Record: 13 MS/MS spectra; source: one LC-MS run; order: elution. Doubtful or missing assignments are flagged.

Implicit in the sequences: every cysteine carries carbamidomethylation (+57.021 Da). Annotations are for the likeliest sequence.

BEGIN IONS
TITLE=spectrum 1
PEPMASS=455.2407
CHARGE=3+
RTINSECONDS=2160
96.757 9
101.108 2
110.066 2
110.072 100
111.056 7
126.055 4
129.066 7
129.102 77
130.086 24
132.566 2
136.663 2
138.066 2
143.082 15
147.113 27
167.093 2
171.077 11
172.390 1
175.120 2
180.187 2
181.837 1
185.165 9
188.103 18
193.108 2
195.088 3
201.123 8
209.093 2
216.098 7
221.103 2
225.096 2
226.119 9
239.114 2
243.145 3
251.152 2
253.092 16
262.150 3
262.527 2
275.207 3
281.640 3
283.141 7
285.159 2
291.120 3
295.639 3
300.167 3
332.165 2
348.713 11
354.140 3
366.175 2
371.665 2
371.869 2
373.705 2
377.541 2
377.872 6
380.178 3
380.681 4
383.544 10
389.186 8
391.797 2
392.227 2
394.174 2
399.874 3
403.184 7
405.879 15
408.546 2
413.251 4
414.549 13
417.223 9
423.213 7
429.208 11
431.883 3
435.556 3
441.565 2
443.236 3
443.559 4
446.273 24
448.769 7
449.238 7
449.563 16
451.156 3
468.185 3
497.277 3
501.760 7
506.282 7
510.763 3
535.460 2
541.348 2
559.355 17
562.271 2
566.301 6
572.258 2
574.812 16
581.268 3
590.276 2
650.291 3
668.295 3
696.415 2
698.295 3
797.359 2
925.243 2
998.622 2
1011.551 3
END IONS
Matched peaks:
m/z 147.11: y1
m/z 275.21: y2
m/z 446.27: y4
m/z 559.36: y5
m/z 696.42: y6
m/z 348.71: y6^2
m/z 392.23: y7^2
m/z 448.77: y8^2
m/z 1011.55: y9
m/z 506.28: y9^2
m/z 574.81: y10^2
m/z 383.54: y10^3
m/z 417.22: y11^3
m/z 216.10: b2
m/z 468.19: b4
m/z 581.27: b5
m/z 668.30: b6
m/z 403.18: b7^2
m/z 129.10: y1-H2O
m/z 130.09: y1-NH3
m/z 497.28: y9-H2O^2
m/z 566.30: y10-NH3^2
m/z 451.16: b4-NH3
m/z 650.29: b6-H2O
m/z 394.17: b7-H2O^2
m/z 188.10: a2
m/z 449.24: p-H2O^3
m/z 449.56: p-NH3^3
m/z 201.12: internal IS
m/z 221.10: internal TH-H2O
m/z 225.10: internal SH
m/z 239.11: internal TH
m/z 243.15: internal NK
m/z 251.15: internal HL
m/z 253.09: internal HD
m/z 300.17: internal GNK
m/z 354.14: internal THD
m/z 366.18: internal HDI
m/z 413.25: internal LGNK
m/z 101.11: immonium K
m/z 110.07: immonium H
Candidate: NTHDISHLGNKK [confident, 99%]
Calculated mass: 1362.7004 Da | Explained intensity: 66% | Bond coverage: 10 of 11 | Measured neutral mass: 1362.700 Da

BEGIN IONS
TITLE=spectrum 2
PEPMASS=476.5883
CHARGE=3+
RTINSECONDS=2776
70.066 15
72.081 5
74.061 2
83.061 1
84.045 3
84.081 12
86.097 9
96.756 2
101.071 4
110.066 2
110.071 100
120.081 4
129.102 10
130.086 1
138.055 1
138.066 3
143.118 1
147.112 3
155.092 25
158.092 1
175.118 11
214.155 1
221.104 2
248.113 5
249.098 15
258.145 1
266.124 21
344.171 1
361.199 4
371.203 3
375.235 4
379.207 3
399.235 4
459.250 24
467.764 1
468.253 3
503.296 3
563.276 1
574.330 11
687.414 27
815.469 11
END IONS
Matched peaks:
m/z 147.11: y1
m/z 74.06: y1^2
m/z 574.33: y5
m/z 371.20: b4
m/z 468.25: b5
m/z 129.10: y1-H2O
m/z 130.09: y1-NH3
m/z 258.15: y2-NH3
m/z 120.08: b2-H2O^2
m/z 70.07: immonium P
m/z 84.05: immonium Q-NH3
m/z 84.08: immonium K-NH3
m/z 86.10: immonium L/I
m/z 101.07: immonium Q
Candidate: KQGGPPTTSDAIQK [probable, 90%]
Calculated mass: 1426.7416 Da | Explained intensity: 23% | Bond coverage: 4 of 13 | Measured neutral mass: 1426.743 Da
Probably mixed in: HQLAQSLR/2 at m/z 476.77, with y1 175.12, b2 266.12, y3 375.24, b3 379.21, y4 503.30, y6 687.41, y7 815.47

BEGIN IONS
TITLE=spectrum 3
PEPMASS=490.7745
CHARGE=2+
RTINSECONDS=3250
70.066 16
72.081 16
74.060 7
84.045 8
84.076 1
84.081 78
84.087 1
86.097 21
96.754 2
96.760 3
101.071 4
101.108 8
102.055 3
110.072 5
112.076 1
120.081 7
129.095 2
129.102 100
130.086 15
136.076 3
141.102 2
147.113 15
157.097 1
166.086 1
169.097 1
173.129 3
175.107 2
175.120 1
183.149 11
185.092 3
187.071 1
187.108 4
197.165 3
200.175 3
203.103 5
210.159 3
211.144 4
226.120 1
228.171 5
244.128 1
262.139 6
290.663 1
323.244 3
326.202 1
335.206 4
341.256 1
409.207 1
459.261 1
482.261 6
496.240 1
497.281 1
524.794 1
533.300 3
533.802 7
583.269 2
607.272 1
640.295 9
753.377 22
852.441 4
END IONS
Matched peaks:
m/z 147.11: y1
m/z 262.14: y2
m/z 409.21: y3
m/z 496.24: y4
m/z 583.27: y5
m/z 640.30: y6
m/z 753.38: y7
m/z 852.44: y8
m/z 228.17: b2
m/z 341.26: b3
m/z 129.10: y1-H2O
m/z 130.09: y1-NH3
m/z 244.13: y2-H2O
m/z 210.16: b2-H2O
m/z 211.14: b2-NH3
m/z 323.24: b3-H2O
m/z 101.11: a1
m/z 200.18: a2
m/z 482.26: p-NH3^2
m/z 72.08: immonium V
m/z 84.08: immonium K-NH3
m/z 86.10: immonium L/I
m/z 120.08: immonium F
Candidate: KVLGSSFDK [confident, 99%]
Calculated mass: 979.5338 Da | Explained intensity: 74% | Bond coverage: 8 of 8 | Measured neutral mass: 979.534 Da

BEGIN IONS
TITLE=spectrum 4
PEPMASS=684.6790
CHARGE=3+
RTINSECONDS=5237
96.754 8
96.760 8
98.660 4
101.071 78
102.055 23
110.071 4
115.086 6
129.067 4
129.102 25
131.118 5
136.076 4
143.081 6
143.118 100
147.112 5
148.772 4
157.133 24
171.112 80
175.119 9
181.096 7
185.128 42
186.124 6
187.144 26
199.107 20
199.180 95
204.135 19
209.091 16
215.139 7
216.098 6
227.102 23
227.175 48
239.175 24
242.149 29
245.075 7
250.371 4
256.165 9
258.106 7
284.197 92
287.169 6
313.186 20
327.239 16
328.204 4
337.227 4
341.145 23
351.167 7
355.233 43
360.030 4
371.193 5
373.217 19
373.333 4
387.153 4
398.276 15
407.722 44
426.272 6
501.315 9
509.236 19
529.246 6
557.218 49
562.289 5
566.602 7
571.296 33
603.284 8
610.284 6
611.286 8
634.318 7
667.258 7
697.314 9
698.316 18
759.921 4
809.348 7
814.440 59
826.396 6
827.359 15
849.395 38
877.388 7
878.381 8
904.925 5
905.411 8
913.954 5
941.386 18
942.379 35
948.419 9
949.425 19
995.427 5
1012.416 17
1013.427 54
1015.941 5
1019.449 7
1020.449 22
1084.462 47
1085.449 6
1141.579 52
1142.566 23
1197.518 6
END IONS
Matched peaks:
m/z 175.12: y1
m/z 373.22: y3
m/z 501.32: y4
m/z 814.44: y7
m/z 407.72: y7^2
m/z 1141.58: y10
m/z 571.30: y10^2
m/z 849.40: y15^2
m/z 566.60: y15^3
m/z 227.18: b2
m/z 355.23: b3
m/z 562.29: y10-H2O^2
m/z 904.93: y16-NH3^2
m/z 337.23: b3-H2O
m/z 199.18: a2
m/z 327.24: a3
m/z 341.15: internal PEN
m/z 557.22: internal PENTD
m/z 101.07: immonium Q
m/z 102.06: immonium E
Candidate: IIQPENTDPTEPSEKPTR [probable, 90%]
Calculated mass: 2051.0171 Da | Explained intensity: 37% | Bond coverage: 7 of 17 | Measured neutral mass: 2051.015 Da
Probably mixed in: GILAADESTGTM(ox)GK/2 at m/z 683.83, with y1 147.11, b2 171.11, y2 204.14, b3 284.20, y3 351.17, b5 426.27, y5 509.24, y6 610.28, y7 697.31, y9 941.39, y10 1012.42

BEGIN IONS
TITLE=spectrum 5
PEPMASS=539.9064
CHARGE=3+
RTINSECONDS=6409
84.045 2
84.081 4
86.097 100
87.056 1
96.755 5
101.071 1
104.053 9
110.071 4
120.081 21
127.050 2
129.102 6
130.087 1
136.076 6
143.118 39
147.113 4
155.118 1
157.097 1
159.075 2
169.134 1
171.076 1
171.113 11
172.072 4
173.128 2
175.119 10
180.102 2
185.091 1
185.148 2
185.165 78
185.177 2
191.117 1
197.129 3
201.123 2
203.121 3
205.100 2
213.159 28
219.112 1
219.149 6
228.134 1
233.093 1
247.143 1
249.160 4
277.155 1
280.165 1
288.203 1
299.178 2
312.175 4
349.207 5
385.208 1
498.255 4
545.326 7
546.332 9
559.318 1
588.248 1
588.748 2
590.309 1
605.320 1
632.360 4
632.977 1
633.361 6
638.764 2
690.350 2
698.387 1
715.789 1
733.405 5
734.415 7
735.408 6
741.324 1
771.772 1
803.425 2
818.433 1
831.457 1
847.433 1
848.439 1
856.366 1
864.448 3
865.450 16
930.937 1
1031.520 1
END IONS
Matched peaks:
m/z 175.12: y1
m/z 312.18: y2
m/z 498.26: y3
m/z 856.37: y6
m/z 588.25: y9^2
m/z 638.76: y10^2
m/z 171.11: b2
m/z 228.13: b3
m/z 715.79: y12-NH3^2
m/z 143.12: a2
m/z 84.05: immonium E-H2O
m/z 87.06: immonium N
m/z 110.07: immonium H
m/z 120.08: immonium F
m/z 588.75: y9^2 M+1
Candidate: AVGNTGFDDNEWHR [confident, 99%]
Calculated mass: 1616.6968 Da | Explained intensity: 21% | Bond coverage: 8 of 13 | Measured neutral mass: 1616.697 Da
Probably mixed in: IVMTSPVTTK/2 at m/z 538.81, with y1 147.11, b2 213.16, y3 349.21, y5 545.33, y6 632.36, y7 733.41, y8 864.45

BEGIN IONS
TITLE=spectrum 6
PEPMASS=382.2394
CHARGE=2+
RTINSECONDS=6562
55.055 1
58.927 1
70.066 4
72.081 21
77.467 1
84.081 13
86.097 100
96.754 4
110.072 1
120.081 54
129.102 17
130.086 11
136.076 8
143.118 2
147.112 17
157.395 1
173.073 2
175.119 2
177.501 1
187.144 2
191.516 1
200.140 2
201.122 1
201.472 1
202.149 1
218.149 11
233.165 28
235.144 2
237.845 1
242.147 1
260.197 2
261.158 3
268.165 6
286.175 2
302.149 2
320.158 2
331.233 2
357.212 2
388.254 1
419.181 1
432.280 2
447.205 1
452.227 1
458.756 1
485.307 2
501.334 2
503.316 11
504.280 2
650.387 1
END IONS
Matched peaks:
m/z 147.11: y1
m/z 218.15: y2
m/z 331.23: y3
m/z 432.28: y4
m/z 503.32: y5
m/z 650.39: y6
m/z 261.16: b2
m/z 129.10: y1-H2O
m/z 130.09: y1-NH3
m/z 200.14: y2-H2O
m/z 201.12: y2-NH3
m/z 485.31: y5-H2O
m/z 233.17: a2
m/z 268.17: internal ATI-H2O
m/z 286.18: internal ATI
m/z 302.15: internal FAT-H2O
m/z 320.16: internal FAT
m/z 357.21: internal ATIA
m/z 84.08: immonium K-NH3
m/z 86.10: immonium L/I
m/z 120.08: immonium F
Candidate: LFATIAK [confident, 98%]
Calculated mass: 762.4640 Da | Explained intensity: 80% | Bond coverage: 6 of 6 | Measured neutral mass: 762.464 Da

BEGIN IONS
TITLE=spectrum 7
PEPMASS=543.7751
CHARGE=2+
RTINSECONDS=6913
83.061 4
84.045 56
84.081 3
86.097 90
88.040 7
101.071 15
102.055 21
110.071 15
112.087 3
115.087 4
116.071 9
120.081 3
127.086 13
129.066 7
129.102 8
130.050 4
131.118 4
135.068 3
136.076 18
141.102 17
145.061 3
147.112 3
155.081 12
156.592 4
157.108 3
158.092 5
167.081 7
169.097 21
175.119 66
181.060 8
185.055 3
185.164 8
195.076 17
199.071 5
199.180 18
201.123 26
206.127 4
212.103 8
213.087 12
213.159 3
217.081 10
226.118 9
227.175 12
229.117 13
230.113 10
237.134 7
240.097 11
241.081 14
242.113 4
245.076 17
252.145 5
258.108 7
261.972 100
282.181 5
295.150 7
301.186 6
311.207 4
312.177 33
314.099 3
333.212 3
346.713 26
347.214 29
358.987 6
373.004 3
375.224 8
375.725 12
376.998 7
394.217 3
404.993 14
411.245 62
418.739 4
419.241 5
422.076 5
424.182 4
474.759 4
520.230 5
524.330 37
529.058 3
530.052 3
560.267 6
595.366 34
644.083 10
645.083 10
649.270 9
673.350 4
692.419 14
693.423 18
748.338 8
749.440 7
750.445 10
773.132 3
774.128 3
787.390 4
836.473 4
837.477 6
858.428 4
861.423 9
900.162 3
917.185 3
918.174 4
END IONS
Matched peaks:
m/z 147.11: y1
m/z 301.19: y3
m/z 560.27: y6
m/z 673.35: y7
m/z 787.39: y8
m/z 858.43: y9
m/z 229.12: b2
m/z 129.10: y1-H2O
m/z 88.04: a1
m/z 201.12: a2
m/z 84.08: immonium K-NH3
m/z 86.10: immonium L/I
Candidate: DLANLSGDGPK [probable, 90%]
Calculated mass: 1085.5353 Da | Explained intensity: 14% | Bond coverage: 6 of 10 | Measured neutral mass: 1085.536 Da
Probably mixed in: LIIVEGCQR/2 at m/z 544.30, with y1 175.12, b2 227.18, y4 520.23, y5 649.27, y6 748.34, y7 861.42

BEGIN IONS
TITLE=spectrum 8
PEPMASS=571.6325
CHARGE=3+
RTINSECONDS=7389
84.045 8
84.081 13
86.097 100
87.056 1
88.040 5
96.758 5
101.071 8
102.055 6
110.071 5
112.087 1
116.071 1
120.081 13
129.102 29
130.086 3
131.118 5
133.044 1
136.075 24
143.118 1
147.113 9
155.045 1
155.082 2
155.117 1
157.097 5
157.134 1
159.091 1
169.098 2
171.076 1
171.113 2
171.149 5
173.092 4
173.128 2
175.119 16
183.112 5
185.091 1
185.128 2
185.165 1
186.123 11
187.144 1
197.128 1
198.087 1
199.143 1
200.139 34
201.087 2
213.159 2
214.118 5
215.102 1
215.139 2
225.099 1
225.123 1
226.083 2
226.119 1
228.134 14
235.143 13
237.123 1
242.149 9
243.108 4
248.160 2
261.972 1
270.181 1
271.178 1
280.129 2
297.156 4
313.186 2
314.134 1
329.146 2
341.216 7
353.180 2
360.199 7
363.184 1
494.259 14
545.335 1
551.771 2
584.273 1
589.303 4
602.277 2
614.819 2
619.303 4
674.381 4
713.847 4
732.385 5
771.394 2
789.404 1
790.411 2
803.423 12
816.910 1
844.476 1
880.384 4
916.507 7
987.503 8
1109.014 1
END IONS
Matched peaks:
m/z 175.12: y1
m/z 545.34: y4
m/z 674.38: y5
m/z 789.40: y6
m/z 987.50: y8
m/z 494.26: y8^2
m/z 551.77: y9^2
m/z 157.10: b2
m/z 270.18: b3
m/z 200.14: y3-NH3^2
m/z 771.39: y6-H2O
m/z 713.85: y12-NH3^2
m/z 129.10: a2
m/z 185.17: internal VI-CO
m/z 186.12: internal NV-CO
m/z 213.16: internal VI
m/z 214.12: internal NV
m/z 215.10: internal VD
m/z 242.15: internal IQ
m/z 243.11: internal QN
m/z 314.13: internal DPT
m/z 329.15: internal NVD
m/z 341.22: internal VIQ
m/z 84.05: immonium E-H2O
m/z 84.08: immonium K-NH3
m/z 86.10: immonium L/I
m/z 87.06: immonium N
m/z 88.04: immonium D
m/z 101.07: immonium Q
m/z 102.06: immonium E
m/z 112.09: immonium R-NH3
Candidate: GVIQNVDPTDEEIKR [confident, 99%]
Calculated mass: 1711.8741 Da | Explained intensity: 59% | Bond coverage: 8 of 14 | Measured neutral mass: 1711.876 Da

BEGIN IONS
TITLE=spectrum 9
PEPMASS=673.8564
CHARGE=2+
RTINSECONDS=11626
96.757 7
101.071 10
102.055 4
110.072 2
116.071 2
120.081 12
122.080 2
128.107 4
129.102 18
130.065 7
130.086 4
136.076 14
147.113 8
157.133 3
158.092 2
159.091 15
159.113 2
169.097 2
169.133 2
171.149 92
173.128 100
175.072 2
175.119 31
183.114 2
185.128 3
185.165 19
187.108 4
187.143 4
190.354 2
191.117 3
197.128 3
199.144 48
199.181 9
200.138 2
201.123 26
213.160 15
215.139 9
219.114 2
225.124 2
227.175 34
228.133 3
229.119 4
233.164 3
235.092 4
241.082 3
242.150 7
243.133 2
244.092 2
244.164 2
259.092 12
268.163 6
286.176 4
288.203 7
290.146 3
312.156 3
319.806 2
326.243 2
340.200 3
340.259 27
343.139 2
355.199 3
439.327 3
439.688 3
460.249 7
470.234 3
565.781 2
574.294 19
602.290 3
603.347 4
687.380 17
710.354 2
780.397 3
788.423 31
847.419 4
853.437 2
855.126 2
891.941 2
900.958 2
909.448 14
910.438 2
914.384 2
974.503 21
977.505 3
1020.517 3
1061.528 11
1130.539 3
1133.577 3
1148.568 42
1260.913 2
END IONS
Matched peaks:
m/z 175.12: y1
m/z 288.20: y2
m/z 460.25: y4
m/z 974.50: y8
m/z 1061.53: y9
m/z 185.13: b2
m/z 286.18: b3
m/z 158.09: y1-NH3
m/z 268.16: b3-H2O
m/z 355.20: b4-H2O
m/z 157.13: a2
m/z 110.07: immonium H
m/z 136.08: immonium Y
Candidate: LATSTHYIGDIR [unlikely, 30%]; LATSTHYIGDLR [unlikely, 30%]; IATSTHYIGDIR [unlikely, 30%]
Measured neutral mass: 1345.698 Da

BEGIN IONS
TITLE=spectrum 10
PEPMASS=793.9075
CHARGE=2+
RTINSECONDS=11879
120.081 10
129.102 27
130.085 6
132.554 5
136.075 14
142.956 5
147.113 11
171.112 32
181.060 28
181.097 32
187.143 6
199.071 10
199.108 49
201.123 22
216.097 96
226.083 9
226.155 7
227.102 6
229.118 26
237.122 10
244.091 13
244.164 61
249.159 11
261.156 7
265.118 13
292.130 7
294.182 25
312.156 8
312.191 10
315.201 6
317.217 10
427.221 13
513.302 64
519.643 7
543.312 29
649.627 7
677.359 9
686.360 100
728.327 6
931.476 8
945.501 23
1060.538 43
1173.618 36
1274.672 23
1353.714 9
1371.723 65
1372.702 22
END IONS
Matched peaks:
m/z 147.11: y1
m/z 244.16: y2
m/z 315.20: y3
m/z 513.30: y5
m/z 945.50: y9
m/z 1060.54: y10
m/z 1173.62: y11
m/z 1274.67: y12
m/z 1371.72: y13
m/z 686.36: y13^2
m/z 216.10: b2
m/z 129.10: y1-H2O
m/z 130.09: y1-NH3
m/z 226.16: y2-H2O
m/z 1353.71: y13-H2O
m/z 677.36: y13-H2O^2
m/z 199.07: b2-NH3
m/z 171.11: internal PT-CO
m/z 181.10: internal PT-H2O
m/z 199.11: internal PT
m/z 201.12: internal ID-CO
m/z 229.12: internal ID
m/z 294.18: internal PTI-H2O
m/z 312.19: internal PTI
Candidate: SQPTIDTSMLPTAPK [confident, 99%]
Calculated mass: 1585.8022 Da | Explained intensity: 76% | Bond coverage: 9 of 14 | Measured neutral mass: 1585.800 Da

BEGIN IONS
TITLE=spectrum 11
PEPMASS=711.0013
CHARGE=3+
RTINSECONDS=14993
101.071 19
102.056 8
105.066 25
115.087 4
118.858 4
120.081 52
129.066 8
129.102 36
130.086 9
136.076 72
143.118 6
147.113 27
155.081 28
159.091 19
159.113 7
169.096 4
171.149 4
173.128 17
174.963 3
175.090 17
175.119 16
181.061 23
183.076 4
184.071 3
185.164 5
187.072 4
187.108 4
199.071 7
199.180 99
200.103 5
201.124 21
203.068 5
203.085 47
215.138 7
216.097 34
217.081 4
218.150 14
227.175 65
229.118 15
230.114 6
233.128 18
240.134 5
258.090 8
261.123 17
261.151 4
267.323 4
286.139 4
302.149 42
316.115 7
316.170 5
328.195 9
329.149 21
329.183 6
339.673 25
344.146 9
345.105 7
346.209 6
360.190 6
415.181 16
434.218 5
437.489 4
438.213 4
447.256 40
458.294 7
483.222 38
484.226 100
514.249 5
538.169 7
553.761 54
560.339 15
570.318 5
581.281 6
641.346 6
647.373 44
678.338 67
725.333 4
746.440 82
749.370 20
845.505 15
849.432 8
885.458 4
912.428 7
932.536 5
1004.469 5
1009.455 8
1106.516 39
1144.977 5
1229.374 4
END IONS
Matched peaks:
m/z 175.12: y1
m/z 434.22: y3
m/z 581.28: y4
m/z 678.34: y5
m/z 339.67: y5^2
m/z 749.37: y6
m/z 912.43: y7
m/z 216.10: b2
m/z 1009.46: y8-H2O
m/z 199.07: b2-NH3
m/z 329.18: internal SLGA
m/z 360.19: internal PYV
m/z 101.07: immonium Q
m/z 120.08: immonium F
m/z 136.08: immonium Y
Candidate: SQPYVGSLGAGSDYAPFMQR [probable, 90%]
Calculated mass: 2129.9840 Da | Explained intensity: 22% | Bond coverage: 7 of 19 | Measured neutral mass: 2129.982 Da
Probably mixed in: LIVEDAVNDDNSVVSLTQAK/3 at m/z 710.70, with y1 147.11, y2 218.15, b2 227.18, y3 346.21, y4 447.26, y5 560.34, b6 641.35, y6 647.37, y7 746.44, y8 845.51, y9 932.54

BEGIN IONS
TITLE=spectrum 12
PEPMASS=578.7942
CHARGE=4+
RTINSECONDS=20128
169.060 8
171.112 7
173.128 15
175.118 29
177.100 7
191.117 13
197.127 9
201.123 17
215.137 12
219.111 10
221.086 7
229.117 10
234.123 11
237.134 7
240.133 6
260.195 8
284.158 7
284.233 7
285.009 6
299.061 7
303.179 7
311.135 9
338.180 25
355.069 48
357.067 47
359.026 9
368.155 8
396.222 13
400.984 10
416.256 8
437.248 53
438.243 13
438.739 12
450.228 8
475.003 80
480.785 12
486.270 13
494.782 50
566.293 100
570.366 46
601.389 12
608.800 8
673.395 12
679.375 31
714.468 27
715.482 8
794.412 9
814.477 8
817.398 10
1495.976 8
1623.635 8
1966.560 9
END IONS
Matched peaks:
m/z 175.12: y1
m/z 338.18: y2
m/z 437.25: y3
m/z 566.29: y4
m/z 679.38: y5
m/z 794.41: y6
m/z 237.13: b2
m/z 438.24: b8^2
m/z 494.78: b9^2
m/z 817.40: b16^2
m/z 486.27: b9-NH3^2
m/z 396.22: internal APNL
Candidate: HVKVEAPNLVDDGSGDIEVYR [probable, 90%]
Calculated mass: 2311.1444 Da | Explained intensity: 38% | Bond coverage: 9 of 20 | Measured neutral mass: 2311.148 Da

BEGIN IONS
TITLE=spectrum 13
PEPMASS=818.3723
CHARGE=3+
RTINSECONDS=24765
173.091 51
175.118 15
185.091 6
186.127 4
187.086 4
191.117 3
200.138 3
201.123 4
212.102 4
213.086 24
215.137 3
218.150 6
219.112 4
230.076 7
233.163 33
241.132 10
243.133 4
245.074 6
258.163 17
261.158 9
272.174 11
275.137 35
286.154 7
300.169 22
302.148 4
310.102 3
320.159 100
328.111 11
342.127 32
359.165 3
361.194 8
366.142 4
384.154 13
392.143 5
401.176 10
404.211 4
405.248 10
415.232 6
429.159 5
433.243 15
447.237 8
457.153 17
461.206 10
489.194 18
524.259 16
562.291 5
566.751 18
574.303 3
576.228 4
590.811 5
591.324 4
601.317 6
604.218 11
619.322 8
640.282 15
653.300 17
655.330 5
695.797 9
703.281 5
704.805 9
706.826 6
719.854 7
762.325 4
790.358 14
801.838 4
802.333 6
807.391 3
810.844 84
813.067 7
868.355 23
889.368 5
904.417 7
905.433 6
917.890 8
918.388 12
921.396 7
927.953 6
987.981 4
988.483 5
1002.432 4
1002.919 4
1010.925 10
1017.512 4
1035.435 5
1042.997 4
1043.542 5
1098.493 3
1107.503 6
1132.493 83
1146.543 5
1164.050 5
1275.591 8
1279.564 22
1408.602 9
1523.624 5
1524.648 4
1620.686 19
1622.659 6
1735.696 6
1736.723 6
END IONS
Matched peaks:
m/z 175.12: y1
m/z 361.19: y2
m/z 524.26: y3
m/z 653.30: y4
m/z 790.36: y5
m/z 921.40: y6
m/z 461.21: y6^2
m/z 1035.44: y7
m/z 1132.49: y8
m/z 566.75: y8^2
m/z 1279.56: y9
m/z 640.28: y9^2
m/z 1408.60: y10
m/z 704.81: y10^2
m/z 1523.62: y11
m/z 762.33: y11^2
m/z 1620.69: y12
m/z 810.84: y12^2
m/z 1735.70: y13
m/z 868.36: y13^2
m/z 917.89: y14^2
m/z 1010.93: y15^2
m/z 173.09: b2
m/z 320.16: b3
m/z 433.24: b4
m/z 619.32: b5
m/z 695.80: y10-H2O^2
m/z 801.84: y12-H2O^2
m/z 802.33: y12-NH3^2
m/z 302.15: b3-H2O
m/z 415.23: b4-H2O
m/z 601.32: b5-H2O
m/z 405.25: a4
m/z 591.32: a5
m/z 185.09: internal DP-CO
m/z 191.12: internal AF-CO
m/z 212.10: internal PN
m/z 213.09: internal DP
m/z 219.11: internal AF
m/z 233.16: internal FI-CO
m/z 245.07: internal DE
m/z 261.16: internal FI
m/z 272.17: internal IW-CO
m/z 286.15: internal WV
m/z 300.17: internal IW
m/z 328.11: internal DPD
m/z 342.13: internal PDE
m/z 392.14: internal DEF
m/z 401.18: internal WVD
m/z 447.24: internal FIW
m/z 457.15: internal DPDE
m/z 489.19: internal PDEF
m/z 918.39: y14^2 M+1
Candidate: TAFIWVDPDEFPNMHEYWR [confident, 99%]
Calculated mass: 2452.0947 Da | Explained intensity: 75% | Bond coverage: 17 of 18 | Measured neutral mass: 2452.095 Da

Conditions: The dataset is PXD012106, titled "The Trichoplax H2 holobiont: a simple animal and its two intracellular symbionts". Sample source (organism): Trichoplax sp. H2. Experimental condition: material: whole animals. Protease: trypsin. Mass spectrometer: Q Exactive. Fragmentation method: HCD.